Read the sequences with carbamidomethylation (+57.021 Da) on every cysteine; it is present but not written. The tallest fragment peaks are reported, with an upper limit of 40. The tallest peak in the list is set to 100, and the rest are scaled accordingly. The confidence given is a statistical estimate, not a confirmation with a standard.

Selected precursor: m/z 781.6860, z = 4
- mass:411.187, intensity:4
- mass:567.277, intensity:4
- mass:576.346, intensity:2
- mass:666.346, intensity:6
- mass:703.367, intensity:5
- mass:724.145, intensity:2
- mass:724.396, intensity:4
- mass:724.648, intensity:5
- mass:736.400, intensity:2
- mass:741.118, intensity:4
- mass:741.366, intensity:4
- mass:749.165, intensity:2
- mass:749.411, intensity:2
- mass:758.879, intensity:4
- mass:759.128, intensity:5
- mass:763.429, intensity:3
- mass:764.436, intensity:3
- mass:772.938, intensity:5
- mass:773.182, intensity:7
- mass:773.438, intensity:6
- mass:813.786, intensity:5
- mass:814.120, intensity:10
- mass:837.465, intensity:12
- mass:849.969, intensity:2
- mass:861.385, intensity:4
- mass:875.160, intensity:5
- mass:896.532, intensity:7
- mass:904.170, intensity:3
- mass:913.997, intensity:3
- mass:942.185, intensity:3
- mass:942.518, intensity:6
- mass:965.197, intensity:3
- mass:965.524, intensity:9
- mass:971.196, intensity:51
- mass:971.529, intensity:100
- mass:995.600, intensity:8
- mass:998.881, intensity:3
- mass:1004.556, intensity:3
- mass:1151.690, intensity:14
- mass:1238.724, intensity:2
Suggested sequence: LVSNSIAGSVIGKAGANIEQLQRSSGARVQL
Estimated probability: 90%
Mods: none; Calculated monoisotopic mass: 3122.7160 Da; Share of listed intensity explained: 63%; Backbone bonds with an ion: 9 of 30; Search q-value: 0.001; Protein match: K Homology domain-containing protein (CHLRE_16g672750v5, A8J3F8); Protein positions: 48-78; Measured neutral mass: 3122.715 Da; Residues the ladder does not order: L1-V2, G8-A14, G15-A16, N17-I18, E19-L31
Peaks accounted for: 736.400: y13(2+) | 849.969: y15(2+) | 913.997: y17(2+) | 813.786: y24(3+) | 837.465: y25(3+) | 875.160: y26(3+) | 904.170: y27(3+) | 942.185: y28(3+) | 971.196: y29(3+) | 1004.556: y19-H2O(2+) | 724.396: b8-H2O | 814.120: y24(3+) iso1 | 942.518: y28(3+) iso1 | 971.529: y29(3+) iso1

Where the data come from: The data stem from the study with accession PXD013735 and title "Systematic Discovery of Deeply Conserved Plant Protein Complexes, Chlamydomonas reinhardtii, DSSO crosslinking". This one is from Chlamydomonas reinhardtii. Experimental condition: run type: fraction series; strain: UTEX 90; material: whole-cell native extract; treatment: DSSO crosslinking (0.5 mM, 1 hour); extract: size exclusion chromatography fraction of native extract; fraction: SEC fraction 15. Peptides were produced with chymotrypsin as the protease. Peptides were fragmented with CID and the spectra were recorded on Orbitrap Fusion Lumos.